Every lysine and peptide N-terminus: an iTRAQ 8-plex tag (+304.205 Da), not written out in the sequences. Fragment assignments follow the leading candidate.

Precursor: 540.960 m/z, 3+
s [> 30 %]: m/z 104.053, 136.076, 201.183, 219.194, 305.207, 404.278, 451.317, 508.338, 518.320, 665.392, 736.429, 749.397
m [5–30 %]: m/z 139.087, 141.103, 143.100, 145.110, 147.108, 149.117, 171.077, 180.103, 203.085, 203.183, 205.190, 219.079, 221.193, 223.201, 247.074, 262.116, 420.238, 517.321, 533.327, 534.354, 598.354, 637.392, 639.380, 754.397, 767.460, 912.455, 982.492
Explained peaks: 451.317 (y1); 508.338 (y2); 639.380 (y3); 754.397 (y4); 404.278 (b1); 518.320 (b2); 665.392 (b3); 736.429 (b4); 982.492 (b6); 637.392 (a3); 203.085 (AM internal); 219.079 (MD-28 internal); 247.074 (MD internal); 262.116 (NF internal); 104.053 (immonium M)
Interpretation: VNFAMDMGK
Match confidence: 99%
Modifications: only the fixed ones | Molecular formula: C57[13C]14H117N17[15N]2O19S2 | Intensity explained: 50% | Backbone bonds with an ion: 8 of 8 | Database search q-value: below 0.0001 | Measured neutral mass: 1619.858 Da | Residues the ladder does not order: none

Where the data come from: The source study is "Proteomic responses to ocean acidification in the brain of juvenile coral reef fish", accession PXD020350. Sample source (organism): Acanthochromis polyacanthus. Sample conditions: material: whole brain; time: juvenile, 5 weeks old; extract: protein, tryptic peptides, SCX fractionated; mixed channels: control and elevated CO2 (short-term, long-term, inter-generational) for sensitive and tolerant parental phenotypes. Proteins were subjected to digestion with trypsin. Instrument of acquisition: Q Exactive HF.